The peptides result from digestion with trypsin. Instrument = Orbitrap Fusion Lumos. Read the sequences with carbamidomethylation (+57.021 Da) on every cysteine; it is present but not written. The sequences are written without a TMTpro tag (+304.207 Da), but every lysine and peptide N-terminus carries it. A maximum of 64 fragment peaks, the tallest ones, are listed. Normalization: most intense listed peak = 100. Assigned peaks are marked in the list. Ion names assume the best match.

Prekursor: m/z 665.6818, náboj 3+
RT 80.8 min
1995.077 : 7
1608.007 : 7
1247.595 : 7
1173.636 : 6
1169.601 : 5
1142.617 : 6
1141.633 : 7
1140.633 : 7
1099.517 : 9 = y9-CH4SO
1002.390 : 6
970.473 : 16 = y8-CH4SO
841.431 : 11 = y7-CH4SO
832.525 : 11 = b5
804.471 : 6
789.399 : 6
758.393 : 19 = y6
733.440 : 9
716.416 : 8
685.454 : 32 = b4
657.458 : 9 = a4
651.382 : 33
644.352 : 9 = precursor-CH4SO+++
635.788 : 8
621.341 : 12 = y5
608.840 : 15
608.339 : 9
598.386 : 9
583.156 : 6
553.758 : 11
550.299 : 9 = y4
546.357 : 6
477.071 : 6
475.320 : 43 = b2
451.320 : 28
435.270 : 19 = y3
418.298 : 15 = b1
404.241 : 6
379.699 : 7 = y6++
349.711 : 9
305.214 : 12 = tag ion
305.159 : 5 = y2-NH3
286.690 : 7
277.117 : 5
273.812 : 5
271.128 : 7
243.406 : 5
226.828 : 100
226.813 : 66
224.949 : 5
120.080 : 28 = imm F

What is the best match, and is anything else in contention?
IGPLFEEM(+15.99)HADLFR
Conf.: near certain
Other contenders: -

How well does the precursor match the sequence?
The calculated m/z equals 665.6825; accordingly, the error equals -1.0 ppm.

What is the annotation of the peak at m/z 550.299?
It is y4 at m/z 550.299: the last 4 residues (DLFR), charge 1+.

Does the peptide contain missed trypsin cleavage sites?
The peptide contains none.

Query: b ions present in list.
b1, b2, b4 and b5.